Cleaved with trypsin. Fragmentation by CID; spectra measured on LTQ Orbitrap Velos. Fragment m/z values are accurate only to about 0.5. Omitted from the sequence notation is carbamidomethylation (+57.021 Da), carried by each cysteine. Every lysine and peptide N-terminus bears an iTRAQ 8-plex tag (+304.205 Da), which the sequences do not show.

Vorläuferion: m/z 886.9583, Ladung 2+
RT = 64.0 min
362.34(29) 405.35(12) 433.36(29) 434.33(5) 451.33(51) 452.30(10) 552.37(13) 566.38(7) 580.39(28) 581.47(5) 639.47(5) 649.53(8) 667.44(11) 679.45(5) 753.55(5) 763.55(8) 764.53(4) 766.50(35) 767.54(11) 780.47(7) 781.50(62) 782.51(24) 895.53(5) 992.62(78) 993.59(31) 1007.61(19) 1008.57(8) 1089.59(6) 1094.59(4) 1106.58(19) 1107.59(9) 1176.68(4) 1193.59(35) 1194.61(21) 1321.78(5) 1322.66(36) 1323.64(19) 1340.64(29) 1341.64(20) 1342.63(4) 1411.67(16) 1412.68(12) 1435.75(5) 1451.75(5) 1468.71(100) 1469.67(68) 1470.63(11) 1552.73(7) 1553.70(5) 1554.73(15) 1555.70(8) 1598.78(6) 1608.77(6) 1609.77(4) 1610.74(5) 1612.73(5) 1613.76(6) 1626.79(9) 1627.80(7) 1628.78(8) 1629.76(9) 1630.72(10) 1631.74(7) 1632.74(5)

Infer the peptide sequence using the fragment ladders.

Precursor: m/z 886.9583; charge: 2+; neutral mass: 1771.902 Da.

The y ions, taken from the C-terminus, build up from water plus a proton (19.018):
y 451.33: +432.31 = tentatively K(+304.21)
y 566.38: +115.05 = D
y 679.45: +113.07 = L/I
y 766.50: +87.05 = S
y 895.53: +129.03 = E
y 992.62: +97.09 = P
y 1106.58: +113.96 = N
y 1193.59: +87.01 = S
y 1340.64: +147.05 = F
y 1411.67: +71.03 = A
Beyond the last y ion, up to the whole peptide (MH+): 361.24 = G with the terminal +304.21

Reading the b ions from the N-terminus, with a proton (1.007) as the start:
b1 362.34: +361.33 = G with the terminal +304.21
b2 433.36: +71.02 = A
b3 580.39: +147.03 = F
b4 667.44: +87.05 = S
b5 781.50: +114.06 = N
b7 1007.61: +226.11 = perhaps E + P, or L/I + L/I (order unknown)
b8 1094.59: +86.98 = S
b10 1322.66: +228.07 = perhaps D + L/I, or E + V, or M + P, or N + N (order unknown)
b11 1435.75: +113.09 = L/I
b12 1598.78: +163.03 = Y
From the last b ion to the whole peptide (MH+, less water): 156.12 = R

The peptide assignment is GAFSNPESLDLYR, for which the calculated mass is 1771.905 Da. These steps cannot tell L from I.

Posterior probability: 99%
Peak labels: 451.33 is y3, 566.38 is y4, 679.45 is y5, 766.50 is y6, 895.53 is y7, 992.62 is y8, 1106.58 is y9, 1193.59 is y10, 1340.64 is y11, 1411.67 is y12, 362.34 is b1, 433.36 is b2, 580.39 is b3, 667.44 is b4, 781.50 is b5, 1007.61 is b7, 1094.59 is b8, 1322.66 is b10, 1435.75 is b11, 1598.78 is b12, 1089.59 is y9-17, 1176.68 is y10-17, 649.53 is b4-18, 763.55 is b5-18, 405.35 is a2, 552.37 is a3, 639.47 is a4, 753.55 is a5, 452.30 is y3 13C, 581.47 is b3 13C, 767.54 is y6 13C, 782.51 is b5 13C, 993.59 is y8 13C, 1008.57 is b7 13C, 1107.59 is y9 13C, 1194.61 is y10 13C, 1341.64 is y11 13C, 1412.68 is y12 13C